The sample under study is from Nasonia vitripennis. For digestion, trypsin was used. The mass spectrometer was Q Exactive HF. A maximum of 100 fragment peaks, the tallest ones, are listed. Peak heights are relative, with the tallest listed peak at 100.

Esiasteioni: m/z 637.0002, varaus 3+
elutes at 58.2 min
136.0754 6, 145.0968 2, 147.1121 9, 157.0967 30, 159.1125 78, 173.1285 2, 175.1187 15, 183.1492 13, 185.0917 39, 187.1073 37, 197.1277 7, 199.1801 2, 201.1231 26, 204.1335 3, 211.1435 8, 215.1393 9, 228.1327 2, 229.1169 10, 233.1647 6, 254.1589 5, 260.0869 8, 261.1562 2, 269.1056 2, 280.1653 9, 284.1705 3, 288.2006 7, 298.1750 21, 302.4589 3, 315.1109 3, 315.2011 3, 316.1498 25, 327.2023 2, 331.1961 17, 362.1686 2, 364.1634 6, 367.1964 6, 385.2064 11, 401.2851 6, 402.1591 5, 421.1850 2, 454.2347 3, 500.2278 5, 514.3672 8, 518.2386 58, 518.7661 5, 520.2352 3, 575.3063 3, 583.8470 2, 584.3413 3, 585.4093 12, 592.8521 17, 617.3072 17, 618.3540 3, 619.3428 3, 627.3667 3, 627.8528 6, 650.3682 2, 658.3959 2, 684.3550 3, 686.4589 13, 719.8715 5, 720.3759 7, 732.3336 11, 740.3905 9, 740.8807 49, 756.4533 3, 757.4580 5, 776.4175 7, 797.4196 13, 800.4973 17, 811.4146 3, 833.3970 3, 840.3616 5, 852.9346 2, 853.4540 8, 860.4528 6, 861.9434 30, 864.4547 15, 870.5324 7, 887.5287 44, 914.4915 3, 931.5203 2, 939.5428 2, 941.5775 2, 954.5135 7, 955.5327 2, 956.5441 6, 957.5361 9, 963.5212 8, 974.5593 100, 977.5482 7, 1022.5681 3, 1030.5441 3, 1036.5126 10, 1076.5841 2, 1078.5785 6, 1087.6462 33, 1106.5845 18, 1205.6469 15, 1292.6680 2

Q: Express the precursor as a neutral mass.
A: In daltons, 1907.979, from (m/z − 1.00728) × 3.

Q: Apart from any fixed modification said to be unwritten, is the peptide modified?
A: Yes; carbamidomethylation on C16.

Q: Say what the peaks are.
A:
147.1121	y1 +K
204.1335	y2 +G
364.1634	y3 +C(cam)
421.1850	y4 +G
518.2386	y5 +P
617.3072	y6 +V
732.3336	y7 +D
740.8807	y14 2+
797.4196	y15 2+ +I
861.9434	y16 2+ +E
187.1073	b2 +SV
316.1498	b3 +E
1078.5785	b10
1292.6680	b12 +VD
500.2278	y10-H2O 2+
852.9346	y16-H2O 2+
159.1125	a2
315.1109	internal PGC(cam)

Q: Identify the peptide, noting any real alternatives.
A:
1. SVEIPRPIEGVDVPGC(cam)GK - 0.99

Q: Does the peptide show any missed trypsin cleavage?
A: The peptide contains none.

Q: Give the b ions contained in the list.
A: b2, b3, b10 and b12.

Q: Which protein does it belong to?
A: Splicing factor U2AF subunit (A0A7M7QA23), residues 393 to 410.